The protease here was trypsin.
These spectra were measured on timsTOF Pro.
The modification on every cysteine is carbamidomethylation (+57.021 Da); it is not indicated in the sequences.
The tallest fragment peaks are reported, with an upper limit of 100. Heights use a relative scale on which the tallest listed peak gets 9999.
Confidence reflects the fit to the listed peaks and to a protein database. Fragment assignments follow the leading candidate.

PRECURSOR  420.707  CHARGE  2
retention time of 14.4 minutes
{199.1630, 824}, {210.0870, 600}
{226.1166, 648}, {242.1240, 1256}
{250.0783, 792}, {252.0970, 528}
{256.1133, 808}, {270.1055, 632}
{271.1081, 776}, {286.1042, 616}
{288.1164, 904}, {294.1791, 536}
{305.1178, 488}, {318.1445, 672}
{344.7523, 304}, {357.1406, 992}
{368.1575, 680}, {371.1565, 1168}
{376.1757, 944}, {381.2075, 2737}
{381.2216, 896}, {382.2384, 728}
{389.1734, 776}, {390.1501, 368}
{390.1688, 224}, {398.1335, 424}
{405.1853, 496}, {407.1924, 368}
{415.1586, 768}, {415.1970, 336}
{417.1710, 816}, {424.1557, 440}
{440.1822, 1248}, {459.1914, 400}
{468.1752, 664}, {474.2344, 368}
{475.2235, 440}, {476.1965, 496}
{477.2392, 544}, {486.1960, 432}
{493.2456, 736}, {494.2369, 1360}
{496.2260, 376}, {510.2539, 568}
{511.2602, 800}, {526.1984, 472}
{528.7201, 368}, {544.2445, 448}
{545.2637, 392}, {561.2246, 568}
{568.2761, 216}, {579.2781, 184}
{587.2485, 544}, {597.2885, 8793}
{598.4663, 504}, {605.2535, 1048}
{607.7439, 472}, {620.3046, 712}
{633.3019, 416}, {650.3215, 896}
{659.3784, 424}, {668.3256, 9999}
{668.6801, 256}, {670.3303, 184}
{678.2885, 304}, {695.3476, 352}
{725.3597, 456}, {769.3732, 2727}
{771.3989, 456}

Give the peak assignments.
y2+ +FK 294.18
y3+ +S 381.21
y4+ +E 510.25
y5+ +S 597.29
y6+ +A 668.33
y7+ +T 769.37
y5-H2O+ 579.28
y6-H2O+ 650.32
b3-H2O+ 226.12
internal-ASE-H2O 270.11
internal-ASE 288.12

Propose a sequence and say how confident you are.
ATASESFK, probability 99%

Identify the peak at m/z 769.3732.
The peak at m/z 769.3732 belongs to y7+, i.e. the last 7 residues (TASESFK), charge 1+.

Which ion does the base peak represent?
The signal at m/z 668.3256 corresponds to y6+, namely the last 6 residues (ASESFK), charge 1+.

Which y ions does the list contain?
y2, y3, y4, y5, y6 and y7.